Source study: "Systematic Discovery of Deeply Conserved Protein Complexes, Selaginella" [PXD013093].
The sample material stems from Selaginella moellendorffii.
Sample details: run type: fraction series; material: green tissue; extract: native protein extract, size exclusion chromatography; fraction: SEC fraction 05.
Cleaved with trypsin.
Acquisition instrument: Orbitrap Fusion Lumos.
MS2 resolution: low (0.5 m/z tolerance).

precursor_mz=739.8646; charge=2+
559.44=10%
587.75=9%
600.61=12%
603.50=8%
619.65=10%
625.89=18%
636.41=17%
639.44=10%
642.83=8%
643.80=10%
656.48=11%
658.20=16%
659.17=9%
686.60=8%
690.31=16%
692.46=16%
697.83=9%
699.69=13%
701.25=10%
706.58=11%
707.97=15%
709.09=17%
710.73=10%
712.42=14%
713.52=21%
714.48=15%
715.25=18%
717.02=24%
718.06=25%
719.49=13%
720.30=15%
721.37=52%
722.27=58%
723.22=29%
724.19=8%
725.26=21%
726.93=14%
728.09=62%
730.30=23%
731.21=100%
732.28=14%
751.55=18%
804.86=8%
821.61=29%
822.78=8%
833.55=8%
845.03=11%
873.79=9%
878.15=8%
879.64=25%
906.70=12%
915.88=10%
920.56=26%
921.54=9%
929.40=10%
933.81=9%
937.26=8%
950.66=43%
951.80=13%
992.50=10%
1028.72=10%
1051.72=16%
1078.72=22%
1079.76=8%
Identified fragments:
y5+	636.41
y6+ +D	751.55
y7+ +Q	879.64
y8+ +A	950.66
y9+ +Q	1078.72
b10+	1028.72
precursor-H2O++	731.21
y8+ isotope	951.80
y9+ isotope	1079.76
Proposed peptide: IDTAQAQDGQYLR - high, 95%
Measured neutral mass: 1477.715 Da
Order taken from the database: I1-A4, G9-Q10, Y11-R13